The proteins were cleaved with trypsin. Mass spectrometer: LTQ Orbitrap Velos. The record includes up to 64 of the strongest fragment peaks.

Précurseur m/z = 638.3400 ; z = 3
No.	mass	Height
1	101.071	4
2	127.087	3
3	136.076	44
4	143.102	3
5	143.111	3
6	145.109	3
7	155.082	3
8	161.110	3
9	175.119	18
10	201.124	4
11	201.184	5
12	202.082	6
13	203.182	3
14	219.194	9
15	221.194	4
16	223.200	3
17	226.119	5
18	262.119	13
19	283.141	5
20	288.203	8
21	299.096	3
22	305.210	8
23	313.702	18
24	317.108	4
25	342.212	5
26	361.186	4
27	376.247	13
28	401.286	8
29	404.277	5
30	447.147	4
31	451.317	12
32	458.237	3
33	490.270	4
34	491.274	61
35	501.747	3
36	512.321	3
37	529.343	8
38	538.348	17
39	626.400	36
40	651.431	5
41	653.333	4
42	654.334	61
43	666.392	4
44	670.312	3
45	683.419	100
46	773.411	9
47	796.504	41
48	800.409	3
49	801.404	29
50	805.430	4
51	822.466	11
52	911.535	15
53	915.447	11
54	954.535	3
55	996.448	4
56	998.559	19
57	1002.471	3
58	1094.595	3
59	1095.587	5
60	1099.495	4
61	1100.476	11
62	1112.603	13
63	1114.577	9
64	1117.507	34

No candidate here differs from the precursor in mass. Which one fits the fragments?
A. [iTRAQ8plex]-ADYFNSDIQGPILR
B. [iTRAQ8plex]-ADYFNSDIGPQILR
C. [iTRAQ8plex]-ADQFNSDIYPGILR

Candidate B. Number of matched b and y ions: 16 for A, 19 for B and 5 for C.

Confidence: high, 99%
Interpreted peaks: 683.419 -> y6, 491.274 -> b2, 654.334 -> b3, 136.076 -> imm Y, 796.504 -> y7, 626.400 -> y5, 1117.507 -> b7, 801.404 -> b4, 998.559 -> y9, 175.119 -> y1, 313.702 -> y5^2, 911.535 -> y8, 376.247 -> b1, 1112.603 -> y10, 262.119 -> int. FN, 915.447 -> b5, 1100.476 -> b7-NH3, 773.411 -> a4, 305.210 -> intact tag, 288.203 -> y2, 401.286 -> y3, 529.343 -> y4, 202.082 -> int. NS, 283.141 -> int. GPQ, 342.212 -> y6^2, 1095.587 -> y10-NH3, 226.119 -> int. PQ, 101.071 -> imm Q, 317.108 -> int. NSD, 666.392 -> y6-NH3, 1099.495 -> b7-H2O, 299.096 -> int. NSD-H2O, 127.087 -> int. GP-CO, 155.082 -> int. GP, 1002.471 -> b6, 512.321 -> y4-NH3, 1094.595 -> y10-H2O